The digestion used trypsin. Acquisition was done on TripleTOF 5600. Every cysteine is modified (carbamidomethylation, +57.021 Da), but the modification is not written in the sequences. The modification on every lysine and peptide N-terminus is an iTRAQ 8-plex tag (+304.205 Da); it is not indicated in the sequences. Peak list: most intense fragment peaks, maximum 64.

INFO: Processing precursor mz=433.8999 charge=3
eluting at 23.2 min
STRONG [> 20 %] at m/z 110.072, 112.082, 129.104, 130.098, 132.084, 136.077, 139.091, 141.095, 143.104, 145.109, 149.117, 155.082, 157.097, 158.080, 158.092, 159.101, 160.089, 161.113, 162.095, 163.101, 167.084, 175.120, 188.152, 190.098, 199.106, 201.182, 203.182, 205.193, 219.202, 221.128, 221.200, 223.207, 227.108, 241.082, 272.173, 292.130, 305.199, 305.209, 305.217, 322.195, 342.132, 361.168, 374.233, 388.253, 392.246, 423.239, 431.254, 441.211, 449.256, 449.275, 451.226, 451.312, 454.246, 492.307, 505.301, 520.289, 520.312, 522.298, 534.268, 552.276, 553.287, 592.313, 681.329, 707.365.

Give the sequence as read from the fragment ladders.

For precursor m/z 433.8999 and charge 3+: neutral mass 1298.678 Da.

y ladder (C-terminus first), start = water + proton (19.018):
y1 175.120: +156.102 = R
y2 322.195: +147.075 = F
y3 423.239: +101.044 = T
y4 552.276: +129.037 = E
y5 681.329: +129.053 = E
Gap between the last y ion and the whole peptide (MH+): 618.36 = possibly Q + W, after taking off the terminal +304.21

b ladder, starting at 1.007 for a proton, read from the N-terminus:
b1 392.246: +391.239 = S with the terminal +304.21
b2 449.275: +57.029 = G
b3 520.312: +71.037 = A

Given the precursor mass, the b ion at 520.312 and the y ion at 681.329 break bonds that are 99.05 apart: V

It matches SGAVEETFR, which is 1298.677 Da by calculation.

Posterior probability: 0.99
Fragment ions: {"158.09": "y1-NH3", "175.12": "y1", "305.22": "cleaved tag", "322.20": "y2", "392.25": "b1", "423.24": "y3", "431.25": "b2-H2O", "449.28": "b2", "492.31": "a3", "520.31": "b3", "534.27": "y4-H2O", "552.28": "y4", "681.33": "y5"}